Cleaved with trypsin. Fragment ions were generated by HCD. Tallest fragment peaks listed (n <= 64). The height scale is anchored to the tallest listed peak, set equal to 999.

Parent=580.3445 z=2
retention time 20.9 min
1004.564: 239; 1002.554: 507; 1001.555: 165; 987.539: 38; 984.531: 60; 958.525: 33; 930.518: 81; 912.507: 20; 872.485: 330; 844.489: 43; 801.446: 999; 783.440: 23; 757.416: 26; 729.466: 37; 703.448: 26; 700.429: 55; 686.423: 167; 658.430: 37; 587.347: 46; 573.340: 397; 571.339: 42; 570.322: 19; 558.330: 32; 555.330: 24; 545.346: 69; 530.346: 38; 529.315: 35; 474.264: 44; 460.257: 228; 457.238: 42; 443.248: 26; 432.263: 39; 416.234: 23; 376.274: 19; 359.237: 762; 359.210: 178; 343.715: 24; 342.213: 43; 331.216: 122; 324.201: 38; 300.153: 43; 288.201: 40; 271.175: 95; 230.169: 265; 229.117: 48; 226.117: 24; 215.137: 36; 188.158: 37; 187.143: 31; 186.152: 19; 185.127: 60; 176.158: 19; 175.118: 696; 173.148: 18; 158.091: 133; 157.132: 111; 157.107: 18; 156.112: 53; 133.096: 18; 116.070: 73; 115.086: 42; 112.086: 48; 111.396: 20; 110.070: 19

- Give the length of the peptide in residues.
  A total of 8 residues.

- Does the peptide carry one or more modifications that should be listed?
  Yes, report a TMT 6/10/11-plex tag on the N-terminus.

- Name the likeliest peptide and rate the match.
  (tmt)-ETLLDAIR
Confidence: 99%
Alternatives: none in contention

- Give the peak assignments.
  b5+	801.446
y3+	359.237
y1+	175.118
b3+	573.340
b6+	872.485
whole tag	230.169
b2+	460.257
b1+	359.210
b4+	686.423
y1-NH3+	158.091
a1+	331.216
AI-CO internal	157.132
y2-NH3+	271.175
a3+	545.346
AI internal	185.127
y6+	700.429
LD internal	229.117
imm R-NH3	112.086
y5+	587.347
y4+	474.264
LDA internal	300.153
a6+	844.489
y3-NH3+	342.213
y4-NH3+	457.238
parent-H2O++	571.339
y2+	288.201
a2+	432.263
a4+	658.430
TL internal	215.137
TL-CO internal	187.143
TLLD internal	443.248
b3-H2O+	555.330
b5-H2O+	783.440
y5-NH3+	570.322
y1-H2O+	157.107

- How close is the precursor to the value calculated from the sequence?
  theoretical_mz=580.3478; error=-5.8 ppm.

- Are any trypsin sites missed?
  Missed sites: 0.